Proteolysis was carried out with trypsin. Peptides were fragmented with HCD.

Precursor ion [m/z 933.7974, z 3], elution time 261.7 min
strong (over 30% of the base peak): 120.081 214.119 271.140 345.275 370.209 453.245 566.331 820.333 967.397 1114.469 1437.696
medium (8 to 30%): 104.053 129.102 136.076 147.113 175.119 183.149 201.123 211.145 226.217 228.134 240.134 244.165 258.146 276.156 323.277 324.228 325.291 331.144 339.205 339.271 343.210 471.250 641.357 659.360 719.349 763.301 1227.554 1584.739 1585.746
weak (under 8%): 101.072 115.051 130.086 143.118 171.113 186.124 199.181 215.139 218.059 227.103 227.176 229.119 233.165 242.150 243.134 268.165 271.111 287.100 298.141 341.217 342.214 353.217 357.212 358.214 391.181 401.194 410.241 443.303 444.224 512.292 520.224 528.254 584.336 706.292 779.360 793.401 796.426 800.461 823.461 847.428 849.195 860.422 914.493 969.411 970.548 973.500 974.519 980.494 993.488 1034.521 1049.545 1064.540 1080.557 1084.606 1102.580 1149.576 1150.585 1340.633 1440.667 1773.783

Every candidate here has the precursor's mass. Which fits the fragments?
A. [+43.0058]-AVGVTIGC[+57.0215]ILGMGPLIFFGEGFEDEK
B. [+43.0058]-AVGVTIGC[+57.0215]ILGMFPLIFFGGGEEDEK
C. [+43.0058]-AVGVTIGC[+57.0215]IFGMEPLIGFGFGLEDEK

Choose B, [+43.0058]-AVGVTIGC[+57.0215]ILGMFPLIFFGGGEEDEK.

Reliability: 0.99
Ion assignments: 104.053 immonium M; 115.051 b1+; 120.081 immonium F; 129.102 y1-H2O+; 130.086 y1-NH3+; 143.118 internal IG-CO; 147.113 y1+; 171.113 internal IG; 183.149 internal PL-CO; 186.124 a2+; 199.181 internal IL-CO; 201.123 internal VT; 211.145 internal PL; 214.119 b2+; 215.139 internal TI; 218.059 internal GC[+57.0215]; 227.176 internal IL; 258.146 y2-H2O+; 271.140 b3+; 276.156 y2+; 324.228 internal PLI; 331.144 internal IGC[+57.0215]; 342.214 a4+; 357.212 internal VGVT; 358.214 internal FPL; 370.209 b4+; 391.181 y3+; 453.245 b5-H2O+; 471.250 b5+; 520.224 y4+; 566.331 b6-H2O+; 584.336 b6+; 641.357 b7+; 706.292 y6+; 719.349 y13++; 763.301 y7+; 820.333 y8+; 914.493 b9+; 967.397 y9+; 1114.469 y10+; 1227.554 y11+; 1340.633 y12+; 1437.696 y13+; 1584.739 y14+; 1585.746 y14+ M+1